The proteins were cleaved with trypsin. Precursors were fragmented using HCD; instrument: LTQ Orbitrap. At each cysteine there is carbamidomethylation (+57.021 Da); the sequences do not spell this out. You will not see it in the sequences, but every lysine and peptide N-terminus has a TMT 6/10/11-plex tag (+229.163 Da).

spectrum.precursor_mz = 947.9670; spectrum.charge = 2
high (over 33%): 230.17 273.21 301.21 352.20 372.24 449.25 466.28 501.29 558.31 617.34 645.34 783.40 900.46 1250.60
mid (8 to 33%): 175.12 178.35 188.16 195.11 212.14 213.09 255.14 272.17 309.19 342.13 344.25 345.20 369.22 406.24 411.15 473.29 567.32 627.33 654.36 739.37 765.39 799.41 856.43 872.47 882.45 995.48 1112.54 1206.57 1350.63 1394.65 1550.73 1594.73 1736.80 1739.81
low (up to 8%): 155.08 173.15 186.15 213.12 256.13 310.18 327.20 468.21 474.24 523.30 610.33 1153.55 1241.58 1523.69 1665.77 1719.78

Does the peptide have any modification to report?
No modification to report.

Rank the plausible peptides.
AAEGSPGTPDESTPPPR
Certainty: 99%
Alternatives: none

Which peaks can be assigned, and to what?
175.12 y1, 272.17 y2, 369.22 y3, 466.28 y4, 567.32 y5, 654.36 y6, 783.40 y7, 995.48 y9, 1153.55 y11, 1250.60 y12, 1394.65 y14, 1523.69 y15, 1594.73 y16, 301.21 b1, 372.24 b2, 501.29 b3, 558.31 b4, 645.34 b5, 799.41 b7, 900.46 b8, 1112.54 b10, 1241.58 b11, 255.14 y2-17, 352.20 y3-17, 449.25 y4-17, 765.39 y7-18, 627.33 b5-18, 882.45 b8-18, 273.21 a1, 344.25 a2, 473.29 a3, 617.34 a5, 872.47 a8, 155.08 internal PG, 195.11 internal PP, 213.09 internal PD, 256.13 internal PGT, 342.13 internal PDE, 468.21 internal PGTPD, 230.17 intact tag

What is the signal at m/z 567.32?
m/z 567.32 is due to y5, that is, the last 5 residues (TPPPR), charge 1+.

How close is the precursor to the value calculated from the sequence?
Calculation gives m/z 947.9708, hence an error of -4.0 ppm.

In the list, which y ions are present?
y1, y2, y3, y4, y5, y6, y7, y9, y11, y12, y14, y15 and y16.